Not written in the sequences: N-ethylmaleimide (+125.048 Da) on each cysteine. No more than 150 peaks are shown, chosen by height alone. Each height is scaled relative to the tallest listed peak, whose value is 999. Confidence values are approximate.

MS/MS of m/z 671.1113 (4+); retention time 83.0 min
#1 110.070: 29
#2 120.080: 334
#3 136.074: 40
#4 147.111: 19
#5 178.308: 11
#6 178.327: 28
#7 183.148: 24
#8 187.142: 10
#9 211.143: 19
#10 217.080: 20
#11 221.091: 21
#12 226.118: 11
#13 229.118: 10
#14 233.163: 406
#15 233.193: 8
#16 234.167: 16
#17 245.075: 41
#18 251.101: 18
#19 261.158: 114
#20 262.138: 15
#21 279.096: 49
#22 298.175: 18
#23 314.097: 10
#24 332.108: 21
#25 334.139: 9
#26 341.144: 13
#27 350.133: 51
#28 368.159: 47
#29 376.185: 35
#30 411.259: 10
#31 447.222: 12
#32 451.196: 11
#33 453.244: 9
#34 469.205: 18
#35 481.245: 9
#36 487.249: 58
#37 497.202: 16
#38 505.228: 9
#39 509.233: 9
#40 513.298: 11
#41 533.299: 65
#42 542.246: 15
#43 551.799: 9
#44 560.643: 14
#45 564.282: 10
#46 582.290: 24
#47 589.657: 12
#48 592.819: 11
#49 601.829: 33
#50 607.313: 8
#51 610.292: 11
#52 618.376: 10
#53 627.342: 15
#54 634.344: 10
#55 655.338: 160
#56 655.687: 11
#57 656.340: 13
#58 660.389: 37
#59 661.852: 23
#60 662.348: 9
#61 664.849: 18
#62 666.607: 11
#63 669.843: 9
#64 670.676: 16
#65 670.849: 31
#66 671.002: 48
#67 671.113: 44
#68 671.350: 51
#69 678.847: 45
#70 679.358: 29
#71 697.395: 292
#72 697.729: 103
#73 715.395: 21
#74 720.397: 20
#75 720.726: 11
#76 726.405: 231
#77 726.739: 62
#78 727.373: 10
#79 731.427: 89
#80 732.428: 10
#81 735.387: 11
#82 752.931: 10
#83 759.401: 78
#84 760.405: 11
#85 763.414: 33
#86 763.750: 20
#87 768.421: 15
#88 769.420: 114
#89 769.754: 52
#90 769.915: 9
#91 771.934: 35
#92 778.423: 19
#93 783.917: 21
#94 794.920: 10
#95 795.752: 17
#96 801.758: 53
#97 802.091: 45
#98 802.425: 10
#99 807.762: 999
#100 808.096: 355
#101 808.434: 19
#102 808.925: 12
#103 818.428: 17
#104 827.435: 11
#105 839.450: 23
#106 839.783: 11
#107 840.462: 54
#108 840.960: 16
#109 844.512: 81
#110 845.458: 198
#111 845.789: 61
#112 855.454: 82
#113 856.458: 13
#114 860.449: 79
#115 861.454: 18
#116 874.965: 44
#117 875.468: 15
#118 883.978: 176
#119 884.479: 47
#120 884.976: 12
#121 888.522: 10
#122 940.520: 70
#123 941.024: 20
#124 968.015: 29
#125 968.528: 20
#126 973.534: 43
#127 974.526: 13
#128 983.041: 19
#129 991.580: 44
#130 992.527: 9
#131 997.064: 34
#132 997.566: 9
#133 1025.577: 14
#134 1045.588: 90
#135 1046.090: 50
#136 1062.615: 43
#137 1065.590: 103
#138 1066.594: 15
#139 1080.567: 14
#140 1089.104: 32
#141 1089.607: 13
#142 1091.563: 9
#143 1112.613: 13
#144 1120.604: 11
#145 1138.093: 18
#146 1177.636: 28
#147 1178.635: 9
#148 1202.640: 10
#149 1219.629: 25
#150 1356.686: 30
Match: FLDESPLISHLVQHPISIPAPQDK, probability 99%
Calculated monoisotopic mass: 2680.4225 Da | Mass error: -2.4 ppm | Backbone bonds with an ion: 19 of 23 | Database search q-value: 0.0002
What each peak is: imm(H) (110.070); imm(F) (120.080); y1 (147.111); int. PL-CO (183.148); int. PL (211.143); int. ES (217.080); int. PQ (226.118); int. LD (229.118); a2 (233.163); a2 isotope (234.167); int. DE (245.075); b2 (261.158); y2 (262.138); int. SPL (298.175); int. DES-H2O (314.097); int. DES (332.108); int. PQD (341.144); b3 (376.185); int. SPLI (411.259); y4 (487.249); b4 (505.228); int. PAPQD (509.233); y10^2+ (533.299); y15^3+ (560.643); y16^3+ (589.657); y11-H2O^2+ (592.819); y11^2+ (601.829); y23^4+ (634.344); y6 (655.338); y6 isotope (656.340); precursor-H2O^4+ (666.607); precursor^4+ (671.113); y19^3+ (697.395); y19^3+ isotope (697.729); y13^2+ (715.395); y20^3+ (726.405); y20^3+ isotope (726.739); y14-NH3^2+ (763.414); y7 (768.421); y21^3+ (769.420); y21^3+ isotope (769.754); y14^2+ (771.934); y22^3+ (807.762); y22^3+ isotope (808.096); y22^3+ 2nd isotope (808.434); b14^2+ (808.925); y15^2+ (840.462); y15^2+ isotope (840.960); y23^3+ (845.458); y23^3+ isotope (845.789); y8 (855.454); y8 isotope (856.458); y16-H2O^2+ (874.965); y16-H2O^2+ isotope (875.468); y16^2+ (883.978); y16^2+ isotope (884.479); y16^2+ 2nd isotope (884.976); y17^2+ (940.520); y17^2+ isotope (941.024); y18^2+ (997.064); y18^2+ isotope (997.566); y19^2+ (1045.588); y19^2+ isotope (1046.090); y10 (1065.590); y10 isotope (1066.594); y20^2+ (1089.104); y20^2+ isotope (1089.607); y11 (1202.640)

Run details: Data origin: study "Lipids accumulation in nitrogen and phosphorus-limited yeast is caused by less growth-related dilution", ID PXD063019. Species listed for the study: Yarrowia lipolytica and Rhodotorula toruloides. Experimental condition: strain: IFO0880; material: cells; method: label-free data-dependent acquisition, Orbitrap Fusion Lumos. Protease used: trypsin. MS/MS fragmentation: HCD.